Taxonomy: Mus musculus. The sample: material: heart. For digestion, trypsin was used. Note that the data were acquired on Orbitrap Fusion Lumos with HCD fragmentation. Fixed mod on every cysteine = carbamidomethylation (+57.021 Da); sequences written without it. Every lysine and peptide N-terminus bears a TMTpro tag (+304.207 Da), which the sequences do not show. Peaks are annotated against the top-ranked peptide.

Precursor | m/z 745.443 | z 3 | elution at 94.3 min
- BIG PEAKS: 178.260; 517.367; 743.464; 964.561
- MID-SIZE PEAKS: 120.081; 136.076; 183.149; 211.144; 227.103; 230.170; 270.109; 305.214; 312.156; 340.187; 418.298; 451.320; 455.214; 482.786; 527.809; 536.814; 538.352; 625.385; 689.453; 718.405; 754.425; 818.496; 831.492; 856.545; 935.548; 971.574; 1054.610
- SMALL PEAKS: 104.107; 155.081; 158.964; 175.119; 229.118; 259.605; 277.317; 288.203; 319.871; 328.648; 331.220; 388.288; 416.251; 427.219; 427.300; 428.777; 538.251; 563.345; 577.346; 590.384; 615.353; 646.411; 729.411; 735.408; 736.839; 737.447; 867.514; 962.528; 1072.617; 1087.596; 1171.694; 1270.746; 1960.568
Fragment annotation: {"y1": 451.320, "y2": 538.352, "y3": 625.385, "y4": 754.425, "y5": 867.514, "y6": 964.561, "y6 2+": 482.786, "b1": 418.298, "b2": 517.367, "b4": 743.464, "b5": 856.545, "b6": 971.574, "b7": 1072.617, "b8": 1171.694, "b9": 1270.746, "b7-H2O": 1054.610, "int PL-CO": 183.149, "int PL": 211.144, "int PE": 227.103, "int LD": 229.118, "int PEL": 340.187, "int PLES": 427.219, "int PELD": 455.214, "tag ion": 305.214}
Best candidate: LVPELDTVVPLESSK
Conf.: very high
Modifications: only the fixed ones; Molecular formula: C89[13C]14H174N18[15N]4O31; Monoisotopic mass: 2233.3066 Da; Bonds covered: 13 of 14; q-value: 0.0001; Organism: Mus musculus; Precursor neutral mass: 2233.307 Da